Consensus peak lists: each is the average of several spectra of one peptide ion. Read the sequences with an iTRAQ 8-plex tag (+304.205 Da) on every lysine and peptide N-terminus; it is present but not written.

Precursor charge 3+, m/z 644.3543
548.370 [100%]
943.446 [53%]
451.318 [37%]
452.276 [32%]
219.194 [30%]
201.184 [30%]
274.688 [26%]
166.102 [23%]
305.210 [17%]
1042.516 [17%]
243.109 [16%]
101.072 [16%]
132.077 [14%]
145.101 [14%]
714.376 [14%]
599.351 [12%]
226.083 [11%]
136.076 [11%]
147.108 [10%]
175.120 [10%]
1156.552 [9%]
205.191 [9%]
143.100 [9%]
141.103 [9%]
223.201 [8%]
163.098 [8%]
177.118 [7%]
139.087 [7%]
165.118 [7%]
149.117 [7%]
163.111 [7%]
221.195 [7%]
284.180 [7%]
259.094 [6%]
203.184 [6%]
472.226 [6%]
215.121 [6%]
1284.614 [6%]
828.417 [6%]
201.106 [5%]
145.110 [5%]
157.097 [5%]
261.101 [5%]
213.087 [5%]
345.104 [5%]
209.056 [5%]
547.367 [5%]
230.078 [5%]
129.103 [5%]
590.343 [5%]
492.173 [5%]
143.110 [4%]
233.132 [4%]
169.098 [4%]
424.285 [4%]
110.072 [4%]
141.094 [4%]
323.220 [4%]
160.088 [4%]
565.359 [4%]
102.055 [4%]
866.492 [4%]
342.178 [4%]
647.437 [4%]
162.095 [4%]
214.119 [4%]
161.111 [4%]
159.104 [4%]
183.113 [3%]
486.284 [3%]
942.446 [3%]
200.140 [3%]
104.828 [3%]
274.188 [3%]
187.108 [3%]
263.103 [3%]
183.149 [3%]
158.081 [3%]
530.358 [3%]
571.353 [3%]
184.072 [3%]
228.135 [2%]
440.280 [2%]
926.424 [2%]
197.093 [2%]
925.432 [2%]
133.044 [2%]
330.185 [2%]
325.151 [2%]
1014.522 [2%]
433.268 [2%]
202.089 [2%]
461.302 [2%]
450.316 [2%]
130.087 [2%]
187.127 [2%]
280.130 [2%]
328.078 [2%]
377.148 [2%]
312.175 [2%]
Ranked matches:
#1 FFDNDVNQVPK (99%)
PTMs: only the fixed ones; Elemental formula: C74[13C]14H135N21[15N]2O25; Theoretical neutral mass: 1930.0410 Da; Matched intensity: 46%; Protein match: Glucosamine-6-phosphate deaminase (nagB, P0A759); Residues whose order the peaks leave open: none
Identified fragments:
| m/z | ion |
|---|---|
| 101.07 | imm Q |
| 274.69 | y2(2+) |
| 305.21 | cleaved tag |
| 342.18 | internal-VNQ |
| 345.10 | internal-DND |
| 377.15 | internal-FDN |
| 424.29 | a1 |
| 451.32 | y1 |
| 452.28 | b1 |
| 492.17 | internal-FDND |
| 530.36 | y2-H2O |
| 548.37 | y2 |
| 571.35 | a2 |
| 599.35 | b2 |
| 647.44 | y3 |
| 714.38 | b3 |
| 828.42 | b4 |
| 925.43 | b5-H2O |
| 926.42 | b5-NH3 |
| 943.45 | b5 |
| 1014.52 | a6 |
| 1042.52 | b6 |
| 1156.55 | b7 |
| 1284.61 | b8 |

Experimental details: The sample is from Escherichia coli. Peptide fragmentation: HCD.